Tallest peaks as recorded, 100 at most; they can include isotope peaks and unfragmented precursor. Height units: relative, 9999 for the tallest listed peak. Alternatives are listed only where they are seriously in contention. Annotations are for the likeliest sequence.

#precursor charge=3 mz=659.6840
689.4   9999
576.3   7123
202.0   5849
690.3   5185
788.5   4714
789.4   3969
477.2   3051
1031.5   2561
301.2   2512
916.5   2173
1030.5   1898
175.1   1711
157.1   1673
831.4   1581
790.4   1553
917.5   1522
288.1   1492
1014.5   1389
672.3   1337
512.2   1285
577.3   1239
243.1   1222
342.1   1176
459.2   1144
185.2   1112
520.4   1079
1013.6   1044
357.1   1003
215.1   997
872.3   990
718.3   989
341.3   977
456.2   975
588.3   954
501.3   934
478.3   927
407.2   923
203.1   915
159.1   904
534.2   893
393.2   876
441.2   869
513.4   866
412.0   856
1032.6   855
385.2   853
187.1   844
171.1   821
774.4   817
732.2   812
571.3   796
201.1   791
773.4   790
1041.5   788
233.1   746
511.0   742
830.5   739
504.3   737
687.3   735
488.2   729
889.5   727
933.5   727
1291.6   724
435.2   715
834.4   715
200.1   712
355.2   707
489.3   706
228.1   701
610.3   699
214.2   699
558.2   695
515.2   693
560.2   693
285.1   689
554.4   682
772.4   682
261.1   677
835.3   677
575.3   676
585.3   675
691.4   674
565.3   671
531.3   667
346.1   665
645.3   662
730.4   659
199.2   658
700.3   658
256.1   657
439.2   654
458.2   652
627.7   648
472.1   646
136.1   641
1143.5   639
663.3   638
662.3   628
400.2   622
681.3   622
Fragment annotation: 157.1 (y1-H2O+); 175.1 (y1+); 202.0 (b2+); 301.2 (b3+); 346.1 (y3-NH3+); 400.2 (b4+); 459.2 (y4-H2O+); 477.2 (y4+); 478.3 (y4+ iso1); 501.3 (b5+); 531.3 (b10++); 576.3 (y5+); 577.3 (y5+ iso1); 672.3 (y6-NH3+); 687.3 (b7+); 689.4 (y6+); 690.3 (y6+ iso1); 788.5 (y7+); 834.4 (b8+); 916.5 (y8+); 917.5 (y8+ iso1); 1030.5 (y9+); 1143.5 (y10+)
ID: SNVVTGEFLNQVIVNTSR (0.99)
Mods: none
Formula: C85H141N25O29
Calculated monoisotopic mass: 1976.0327 Da
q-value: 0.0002
Taxon: Trichodesmium erythraeum
Neutral mass: 1976.030 Da

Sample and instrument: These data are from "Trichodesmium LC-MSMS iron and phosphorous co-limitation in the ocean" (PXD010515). organism=Trichodesmium erythraeum IMS101. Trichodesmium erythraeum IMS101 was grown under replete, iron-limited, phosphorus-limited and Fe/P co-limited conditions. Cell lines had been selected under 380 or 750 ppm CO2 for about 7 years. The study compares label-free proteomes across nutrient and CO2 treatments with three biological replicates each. Sample conditions: strain: IMS101. The sample was digested using trypsin. The instrument in this experiment was Orbitrap Fusion. Fragment masses are of low resolution, good to about 0.5 m/z.